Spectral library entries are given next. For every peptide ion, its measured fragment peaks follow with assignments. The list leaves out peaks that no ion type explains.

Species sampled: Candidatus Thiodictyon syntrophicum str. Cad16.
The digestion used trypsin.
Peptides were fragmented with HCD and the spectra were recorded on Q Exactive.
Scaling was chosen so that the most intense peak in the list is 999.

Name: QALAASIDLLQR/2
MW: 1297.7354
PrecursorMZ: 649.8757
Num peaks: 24
143.081 36 internal-AA
172.108 199 a2
175.119 156 y1
182.092 349 b2-H2O
183.076 36 b2-NH3
185.128 83 internal-AL
200.103 252 b2
229.118 32 internal-ID
295.176 253 b3-H2O
296.160 455 b3-NH3
313.186 311 b3
366.213 74 b4-H2O
367.198 312 b4-NH3
416.261 58 y3
438.233 44 b5-NH3
529.344 405 y4
640.868 442 parent-H2O++
644.372 331 y5
757.456 303 y6
844.487 808 y7
915.525 697 y8
968.549 60 y9-H2O
986.561 999 y9
1099.647 520 y10
Reliability: near certain, 99%

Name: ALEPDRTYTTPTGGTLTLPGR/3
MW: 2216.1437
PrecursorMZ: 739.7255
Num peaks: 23
136.076 83 Y immonium
157.133 999 a2
171.113 192 internal-TP-CO
175.119 139 y1
185.128 677 b2
199.108 113 internal-TP
312.166 122 y3-NH3
314.171 113 b3
329.193 705 y3
442.277 362 y4
535.302 779 y11++
543.324 959 y5
656.406 618 y6
853.493 146 y9-H2O
871.497 924 y9
943.489 120 y18-H2O++
943.991 186 y18-NH3++
952.496 441 y18++
972.547 478 y10
1047.516 165 b9
1051.594 203 y11-H2O
1069.606 815 y11
1130.551 200 b10-H2O
Reliability: near certain, 99%

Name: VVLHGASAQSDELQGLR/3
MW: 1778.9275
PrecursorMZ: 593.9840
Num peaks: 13
171.149 243 a2
175.119 308 y1
199.144 123 b2
345.223 722 y3
473.282 932 y4
577.344 191 b6
586.366 887 y5
646.368 270 b7-H2O
664.374 274 b7
715.409 340 y6
717.403 284 b8-H2O
735.412 248 b8
917.469 999 y8
Reliability: near certain, 99%

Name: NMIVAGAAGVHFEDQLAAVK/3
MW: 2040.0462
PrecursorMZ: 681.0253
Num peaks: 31
120.081 84 F immonium
129.102 100 y1-H2O
130.086 179 y1-NH3
147.112 182 y1
185.165 168 internal-IV-CO
213.159 66 internal-IV
218.095 999 a2
228.134 77 internal-VAG
229.064 102 b2-NH3
246.090 997 b2
246.181 230 y2
271.139 65 internal-AGAA
317.217 91 y3
331.179 50 a3
342.148 157 b3-NH3
359.174 947 b3
388.253 92 y4
579.301 161 y10++
629.394 75 y6
692.865 229 y13++
756.892 292 y15++
792.412 574 y16++
841.948 546 y17++
873.466 148 y8
898.488 210 y18++
898.989 252 y18++ M+1
1020.539 349 y9
1157.596 389 y10
1313.689 170 y12
1367.682 53 y13-NH3
1384.728 64 y13
Reliability: near certain, 99%